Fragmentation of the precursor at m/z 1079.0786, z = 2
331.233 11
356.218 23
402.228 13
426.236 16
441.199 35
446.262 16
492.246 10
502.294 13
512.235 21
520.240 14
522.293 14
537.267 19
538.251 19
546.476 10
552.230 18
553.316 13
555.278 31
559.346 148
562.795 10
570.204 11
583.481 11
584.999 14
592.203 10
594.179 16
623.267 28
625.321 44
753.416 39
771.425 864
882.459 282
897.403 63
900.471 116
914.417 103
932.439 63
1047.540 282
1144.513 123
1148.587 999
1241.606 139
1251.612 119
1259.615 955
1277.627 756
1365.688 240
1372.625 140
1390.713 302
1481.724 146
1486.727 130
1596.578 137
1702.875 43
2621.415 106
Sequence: LIEVPTNIETFEPDLDALK (0.99)
Elemental formula: C98H157N21O33
Monoisotopic mass: 2156.1253 Da
Share of listed intensity explained: 73%
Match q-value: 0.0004
Protein match: Aminotransferase (CD630_28280, Q183R4)
Position in protein: 148-166
Organism: Clostridioides difficile
Residues the ladder does not order: L1-E3, V4-N7, P13-D14, A17-K19
Assigned peaks:
331.233: y3
356.218: b3
426.236: internal PTNI
441.199: internal PDLD
446.262: y4
512.235: internal PDLDA
555.278: internal PTNIE
559.346: y5
625.321: internal PDLDAL
753.416: y7-H2O
771.425: y7
882.459: y8-H2O
900.471: y8
1047.540: y9
1148.587: y10
1259.615: y11-H2O
1277.627: y11
1390.713: y12

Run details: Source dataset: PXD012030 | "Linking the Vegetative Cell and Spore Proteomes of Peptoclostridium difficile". Taxon: Clostridioides difficile 630. Sample details: strain: 630; method: 15N metabolic labelling; ZIC-HILIC fractionation; nanoLC FT-ICR MS/MS. Proteolysis was carried out with trypsin.